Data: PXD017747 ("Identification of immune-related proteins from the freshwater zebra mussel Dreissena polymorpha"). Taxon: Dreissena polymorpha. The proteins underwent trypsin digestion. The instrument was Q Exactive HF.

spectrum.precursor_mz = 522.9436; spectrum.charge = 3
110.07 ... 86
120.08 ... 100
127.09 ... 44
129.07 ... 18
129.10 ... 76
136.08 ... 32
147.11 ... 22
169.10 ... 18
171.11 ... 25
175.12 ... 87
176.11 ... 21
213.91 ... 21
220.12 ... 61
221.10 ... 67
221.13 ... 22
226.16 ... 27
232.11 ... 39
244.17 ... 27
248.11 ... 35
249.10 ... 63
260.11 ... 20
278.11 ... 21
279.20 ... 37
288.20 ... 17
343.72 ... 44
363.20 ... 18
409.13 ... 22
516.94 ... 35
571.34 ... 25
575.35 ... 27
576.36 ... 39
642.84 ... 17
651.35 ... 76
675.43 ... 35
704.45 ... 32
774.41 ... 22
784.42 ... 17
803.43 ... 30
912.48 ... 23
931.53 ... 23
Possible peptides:
  QHC(+57.02)VIQDELRLR - near certain, 99%
Theoretical neutral mass: 1565.8096 Da; Bond coverage: 6 of 11; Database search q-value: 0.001; Neutral mass: 1565.809 Da; Order taken from the database: Q1-H2, V4-D7, L9-R10
Explained peaks: 110.07 = imm H; 175.12 = y1; 248.11 = b2-H2O; 249.10 = b2-NH3; 279.20 = y4++; 288.20 = y2; 343.72 = y5++; 409.13 = b3-NH3; 516.94 = prec-H2O+++; 571.34 = y9++; 642.84 = y10-NH3++; 651.35 = y10++; 784.42 = y6-NH3; 912.48 = y7-NH3